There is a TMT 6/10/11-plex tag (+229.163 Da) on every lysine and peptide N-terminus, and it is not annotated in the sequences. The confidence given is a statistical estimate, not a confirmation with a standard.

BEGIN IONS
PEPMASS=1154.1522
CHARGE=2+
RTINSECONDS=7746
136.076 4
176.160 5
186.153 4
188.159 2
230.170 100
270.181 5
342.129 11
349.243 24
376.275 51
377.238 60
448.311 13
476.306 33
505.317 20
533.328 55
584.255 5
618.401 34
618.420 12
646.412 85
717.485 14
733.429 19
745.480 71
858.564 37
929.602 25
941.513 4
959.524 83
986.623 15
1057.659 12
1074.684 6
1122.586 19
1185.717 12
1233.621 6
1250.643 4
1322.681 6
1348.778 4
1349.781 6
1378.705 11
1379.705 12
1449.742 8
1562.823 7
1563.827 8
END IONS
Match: FVGLVLAGAQYPEDLEK - 0.99
Mods: only the fixed ones; Theoretical neutral mass: 2306.2928 Da; Mass error: -1.3 ppm; Intensity explained: 97%; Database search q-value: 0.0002; Observed mass: 2306.290 Da
Fragment annotation: 136.076 -> imm. Y; 230.170 -> cleaved tag; 270.181 -> internal VGL; 342.129 -> internal PED; 349.243 -> a1+; 376.275 -> y1+; 377.238 -> b1+; 448.311 -> a2+; 476.306 -> b2+; 505.317 -> y2+; 533.328 -> b3+; 584.255 -> internal PEDLE; 618.401 -> y3+; 618.420 -> a4+; 646.412 -> b4+; 717.485 -> a5+; 733.429 -> y4+; 745.480 -> b5+; 858.564 -> b6+; 929.602 -> b7+; 941.513 -> y6-H2O+; 959.524 -> y6+; 986.623 -> b8+; 1057.659 -> b9+; 1122.586 -> y7+; 1185.717 -> b10+; 1233.621 -> y8-NH3+; 1250.643 -> y8+; 1348.778 -> b11+; 1349.781 -> b11+ 13C; 1378.705 -> y10+; 1379.705 -> y10+ 13C; 1449.742 -> y11+; 1562.823 -> y12+; 1563.827 -> y12+ 13C

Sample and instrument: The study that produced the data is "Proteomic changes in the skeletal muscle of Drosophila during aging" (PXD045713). Sample: Drosophila melanogaster. The enzyme used for digestion was trypsin. Note that the data were acquired on Orbitrap Fusion with HCD fragmentation.